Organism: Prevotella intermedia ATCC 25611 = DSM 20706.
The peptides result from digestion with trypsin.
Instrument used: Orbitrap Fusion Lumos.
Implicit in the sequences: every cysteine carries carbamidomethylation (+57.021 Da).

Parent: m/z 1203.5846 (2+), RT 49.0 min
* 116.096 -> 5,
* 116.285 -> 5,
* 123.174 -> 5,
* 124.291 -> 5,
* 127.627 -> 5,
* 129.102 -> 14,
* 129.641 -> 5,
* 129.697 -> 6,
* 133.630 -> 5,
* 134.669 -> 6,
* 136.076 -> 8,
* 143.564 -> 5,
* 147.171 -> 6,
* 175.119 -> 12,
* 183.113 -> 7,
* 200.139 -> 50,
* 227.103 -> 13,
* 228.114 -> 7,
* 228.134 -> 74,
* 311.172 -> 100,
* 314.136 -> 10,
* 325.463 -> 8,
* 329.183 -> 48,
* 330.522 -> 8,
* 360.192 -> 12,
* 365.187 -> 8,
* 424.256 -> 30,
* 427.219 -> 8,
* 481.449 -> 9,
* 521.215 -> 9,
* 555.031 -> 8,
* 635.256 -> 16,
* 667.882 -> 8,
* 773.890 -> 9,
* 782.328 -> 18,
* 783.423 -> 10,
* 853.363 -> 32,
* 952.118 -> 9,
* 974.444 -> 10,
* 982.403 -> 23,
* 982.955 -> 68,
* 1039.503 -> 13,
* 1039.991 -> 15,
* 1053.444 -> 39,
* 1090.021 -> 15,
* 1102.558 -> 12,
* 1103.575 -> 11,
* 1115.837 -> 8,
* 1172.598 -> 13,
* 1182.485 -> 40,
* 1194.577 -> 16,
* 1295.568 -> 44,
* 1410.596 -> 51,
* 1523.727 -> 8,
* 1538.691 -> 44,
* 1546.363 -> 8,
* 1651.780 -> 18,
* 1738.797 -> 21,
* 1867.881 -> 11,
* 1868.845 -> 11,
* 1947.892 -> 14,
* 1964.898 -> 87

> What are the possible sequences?
NITLPESLKDIEAEAFNGCER
Conf.: confident, 99%

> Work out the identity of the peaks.
175.119 -> y1 | 521.215 -> y4 | 635.256 -> y5 | 782.328 -> y6 | 853.363 -> y7 | 982.403 -> y8 | 1053.444 -> y9 | 1182.485 -> y10 | 1295.568 -> y11 | 1410.596 -> y12 | 1538.691 -> y13 | 1651.780 -> y14 | 1738.797 -> y15 | 1964.898 -> y17 | 982.955 -> y17++ | 1039.503 -> y18++ | 1090.021 -> y19++ | 228.134 -> b2 | 329.183 -> b3 | 1947.892 -> y17-NH3 | 974.444 -> y17-NH3++ | 311.172 -> b3-H2O | 424.256 -> b4-H2O | 200.139 -> a2 | 1194.577 -> parent-H2O++ | 227.103 -> internal PE | 314.136 -> internal PES | 427.219 -> internal LPES

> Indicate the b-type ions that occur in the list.
b2 and b3.

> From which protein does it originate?
Leucine rich repeat protein (PIOMA14_I_1893, A0A0T7AN47), residues 273 to 293; it is shared, with other genes numbering 1.